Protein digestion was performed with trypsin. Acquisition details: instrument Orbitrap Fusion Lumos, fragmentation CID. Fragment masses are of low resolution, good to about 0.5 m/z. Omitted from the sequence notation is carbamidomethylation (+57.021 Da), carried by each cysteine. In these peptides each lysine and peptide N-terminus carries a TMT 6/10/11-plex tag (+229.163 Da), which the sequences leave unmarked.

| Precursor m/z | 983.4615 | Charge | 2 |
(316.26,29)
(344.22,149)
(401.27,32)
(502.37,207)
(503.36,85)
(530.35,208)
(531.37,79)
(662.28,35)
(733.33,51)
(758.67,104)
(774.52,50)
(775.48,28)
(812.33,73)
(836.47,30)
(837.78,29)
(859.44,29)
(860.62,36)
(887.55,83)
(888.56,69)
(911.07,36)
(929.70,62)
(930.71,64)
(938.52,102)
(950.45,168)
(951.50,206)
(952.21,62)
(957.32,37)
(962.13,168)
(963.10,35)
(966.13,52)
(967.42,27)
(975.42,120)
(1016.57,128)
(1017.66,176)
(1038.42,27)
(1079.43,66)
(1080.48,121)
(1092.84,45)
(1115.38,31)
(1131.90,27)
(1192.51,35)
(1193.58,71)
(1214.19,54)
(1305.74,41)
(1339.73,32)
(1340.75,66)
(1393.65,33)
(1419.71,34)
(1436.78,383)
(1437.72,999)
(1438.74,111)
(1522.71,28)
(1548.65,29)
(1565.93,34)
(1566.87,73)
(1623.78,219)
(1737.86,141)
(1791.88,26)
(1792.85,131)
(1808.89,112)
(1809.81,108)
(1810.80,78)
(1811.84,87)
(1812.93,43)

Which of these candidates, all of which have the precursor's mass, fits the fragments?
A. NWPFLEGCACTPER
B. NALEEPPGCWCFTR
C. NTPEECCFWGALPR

A = NWPFLEGCACTPER. Matches among the b and y ions: 17 for A, 5 for B and 4 for C.

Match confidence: secure
What each peak is: 316.26 -> a1; 344.22 -> b1; 401.27 -> y3; 502.37 -> a2 or y4; 530.35 -> b2; 531.37 -> b2 13C; 662.28 -> y5; 733.33 -> y6; 774.52 -> b4; 775.48 -> b4 13C; 887.55 -> b5; 950.45 -> y8; 975.42 -> prec-17(2+); 1016.57 -> b6; 1079.43 -> y9; 1192.51 -> y10; 1339.73 -> y11; 1419.71 -> y12-17; 1436.78 -> y12; 1548.65 -> b11-17; 1791.88 -> b13